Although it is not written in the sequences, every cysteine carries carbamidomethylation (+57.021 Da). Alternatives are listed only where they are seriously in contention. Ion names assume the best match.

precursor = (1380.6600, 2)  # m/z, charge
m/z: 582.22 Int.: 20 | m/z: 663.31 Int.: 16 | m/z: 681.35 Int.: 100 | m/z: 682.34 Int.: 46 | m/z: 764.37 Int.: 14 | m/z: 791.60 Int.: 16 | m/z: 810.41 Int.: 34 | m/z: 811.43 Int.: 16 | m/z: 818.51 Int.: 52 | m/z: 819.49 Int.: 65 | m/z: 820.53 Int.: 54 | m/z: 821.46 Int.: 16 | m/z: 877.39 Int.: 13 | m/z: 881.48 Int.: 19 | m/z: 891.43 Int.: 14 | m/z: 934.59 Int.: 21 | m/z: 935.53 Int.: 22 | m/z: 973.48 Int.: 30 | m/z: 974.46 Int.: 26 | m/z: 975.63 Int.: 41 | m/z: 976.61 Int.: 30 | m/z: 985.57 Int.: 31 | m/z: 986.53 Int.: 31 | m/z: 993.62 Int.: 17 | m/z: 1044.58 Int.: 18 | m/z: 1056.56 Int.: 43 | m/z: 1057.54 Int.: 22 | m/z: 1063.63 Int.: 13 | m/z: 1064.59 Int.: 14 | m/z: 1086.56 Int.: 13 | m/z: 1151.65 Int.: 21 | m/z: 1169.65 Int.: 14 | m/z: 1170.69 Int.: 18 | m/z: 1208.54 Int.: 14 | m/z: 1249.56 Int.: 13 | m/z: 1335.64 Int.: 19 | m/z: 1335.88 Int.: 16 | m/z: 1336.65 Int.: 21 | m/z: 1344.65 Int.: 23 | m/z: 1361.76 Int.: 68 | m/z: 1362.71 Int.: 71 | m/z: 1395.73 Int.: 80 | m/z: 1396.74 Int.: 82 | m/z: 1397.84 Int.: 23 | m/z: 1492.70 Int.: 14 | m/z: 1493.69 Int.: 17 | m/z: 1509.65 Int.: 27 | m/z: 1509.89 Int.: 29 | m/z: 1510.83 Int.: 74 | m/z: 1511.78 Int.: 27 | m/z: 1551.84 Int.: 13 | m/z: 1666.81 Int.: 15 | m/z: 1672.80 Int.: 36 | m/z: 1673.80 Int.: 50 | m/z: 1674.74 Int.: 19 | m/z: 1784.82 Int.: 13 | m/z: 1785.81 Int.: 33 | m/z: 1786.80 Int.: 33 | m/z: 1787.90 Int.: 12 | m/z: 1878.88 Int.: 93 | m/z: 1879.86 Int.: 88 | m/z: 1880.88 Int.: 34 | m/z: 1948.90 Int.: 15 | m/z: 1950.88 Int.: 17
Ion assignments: 791.60 is y7; 975.63 is y9; 1551.84 is y14; 1666.81 is y15; 891.43 is y16²⁺; 1878.88 is y17; 881.48 is b9; 1208.54 is b12; 1784.82 is b17; 1170.69 is y22-H2O²⁺; 1950.88 is b19-H2O; 976.61 is y9+i; 1879.86 is y17+i
Candidate: TTQAAAEAHPDDLANYDAILFGTPTR with an M+1 precursor
Reliability: 20%
Close rivals: TTQAAAEAHPDDLAN(deam)YDAILFGTPTR, probability 15%; TTQ(deam)AAAEAHPDDLANYDAILFGTPTR, probability 5%
Neutral mass: 2759.305 Da (M+1 peak)

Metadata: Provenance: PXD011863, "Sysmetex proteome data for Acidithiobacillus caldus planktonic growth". Species of origin: Acidithiobacillus caldus. Sample conditions: material: planktonic cells. The enzyme used for digestion was trypsin. Data acquired on LTQ Orbitrap Elite. Fragment masses are of low resolution, good to about 0.5 m/z.